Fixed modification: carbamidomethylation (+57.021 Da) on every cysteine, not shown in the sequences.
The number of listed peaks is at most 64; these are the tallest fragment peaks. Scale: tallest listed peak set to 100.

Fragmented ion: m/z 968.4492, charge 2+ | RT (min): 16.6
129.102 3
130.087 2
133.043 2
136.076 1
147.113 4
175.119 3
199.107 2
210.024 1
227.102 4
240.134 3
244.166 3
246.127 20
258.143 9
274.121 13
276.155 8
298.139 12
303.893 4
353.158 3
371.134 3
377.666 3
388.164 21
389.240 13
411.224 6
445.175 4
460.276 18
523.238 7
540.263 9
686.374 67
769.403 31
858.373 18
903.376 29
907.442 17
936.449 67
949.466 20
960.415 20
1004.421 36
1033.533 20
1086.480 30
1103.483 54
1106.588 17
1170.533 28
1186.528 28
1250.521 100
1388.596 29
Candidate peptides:
- CLNYTNHTVM(+15.99)PEALEK (0.99)
Formula: C82H130N22O28S2 | Mass error: -1.4 ppm | Matched intensity: 80% | Cleavages seen: 10 of 15 | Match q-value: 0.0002 | Observed mass: 1934.884 Da
Annotation: b10 = 1250.521, y6 = 686.374, p-CH4SO(2+) = 936.449, b9 = 1103.483, b8 = 1004.421, y7-CH4SO = 769.403, b9-NH3 = 1086.480, b7 = 903.376, b10-CH4SO = 1186.528, b3 = 388.164, y9 = 1033.533, a2 = 246.127, y4 = 460.276, y10-CH4SO = 1106.588, b2 = 274.121, y3 = 389.240, PEA internal = 298.139, y2-H2O = 258.143, PEALE internal = 540.263, y2 = 276.155, PEAL internal = 411.224, y1 = 147.113, PE internal = 227.102, M(+15.99)PEA internal = 445.175, b3-NH3 = 371.134, y1-H2O = 129.102, TNH internal = 353.158, y1-NH3 = 130.087, PE-CO internal = 199.107, a1 = 133.043, imm(Y) = 136.076

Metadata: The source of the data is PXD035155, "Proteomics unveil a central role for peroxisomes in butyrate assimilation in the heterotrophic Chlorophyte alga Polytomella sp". In terms of species, the sample is from Polytomella sp. SAG 198.80. Sample details: strain: SAG 198.80; material: cells; medium: HBP medium with butyrate (1 gC/L); time: exponential growth phase. Protein digestion was performed with trypsin. Instrument = Q Exactive HF.